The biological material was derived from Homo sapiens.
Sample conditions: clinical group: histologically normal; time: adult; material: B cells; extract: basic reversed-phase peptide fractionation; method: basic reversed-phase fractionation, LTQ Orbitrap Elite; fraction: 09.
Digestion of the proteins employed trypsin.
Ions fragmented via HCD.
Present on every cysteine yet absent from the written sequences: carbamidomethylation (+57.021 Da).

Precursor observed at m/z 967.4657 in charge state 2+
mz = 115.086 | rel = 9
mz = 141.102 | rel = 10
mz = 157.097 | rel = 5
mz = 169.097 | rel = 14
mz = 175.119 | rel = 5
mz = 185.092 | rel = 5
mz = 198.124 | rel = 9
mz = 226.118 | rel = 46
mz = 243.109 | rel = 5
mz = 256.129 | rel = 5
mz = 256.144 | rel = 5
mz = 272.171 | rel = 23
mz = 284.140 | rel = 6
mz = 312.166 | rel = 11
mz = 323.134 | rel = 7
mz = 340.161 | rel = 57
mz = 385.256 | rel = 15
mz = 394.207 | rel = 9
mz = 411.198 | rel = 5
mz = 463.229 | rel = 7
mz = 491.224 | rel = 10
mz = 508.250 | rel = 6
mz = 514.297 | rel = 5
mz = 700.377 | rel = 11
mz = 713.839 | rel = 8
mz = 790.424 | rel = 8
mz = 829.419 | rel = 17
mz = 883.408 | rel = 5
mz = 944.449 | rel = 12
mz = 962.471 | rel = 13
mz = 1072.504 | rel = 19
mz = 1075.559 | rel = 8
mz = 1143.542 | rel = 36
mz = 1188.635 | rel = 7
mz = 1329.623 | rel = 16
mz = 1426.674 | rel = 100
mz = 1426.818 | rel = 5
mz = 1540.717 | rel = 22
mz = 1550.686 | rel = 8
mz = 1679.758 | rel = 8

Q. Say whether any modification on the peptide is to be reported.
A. Modifications to report: none.

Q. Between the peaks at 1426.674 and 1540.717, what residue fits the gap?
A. The residue mass of asparagine (N) is 114.043, which matches the gap of 114.043.

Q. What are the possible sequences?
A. PAPQNPWAQDEWEIPR
Conf.: almost certain
Other possibilities: -

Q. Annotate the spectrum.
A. 141.102 a2 | 169.097 b2 | 175.119 y1 | 198.124 internal PQ-CO | 226.118 internal PQ | 243.109 internal QN | 256.144 internal PW-CO | 272.171 y2 | 284.140 internal PW | 340.161 internal PQN | 385.256 y3 | 394.207 b4 | 411.198 internal APQN | 491.224 b5-NH3 | 508.250 b5 | 514.297 y4 | 700.377 y5 | 713.839 y11++ | 829.419 y6 | 944.449 y7 | 1072.504 y8 | 1143.542 y9 | 1329.623 y10 | 1426.674 y11 | 1540.717 y12

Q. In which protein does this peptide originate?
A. Tyrosine-protein kinase Blk (BLK, P51451), residues 223 to 238.

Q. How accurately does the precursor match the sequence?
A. Calculated m/z: 967.4632; error: +2.6 ppm.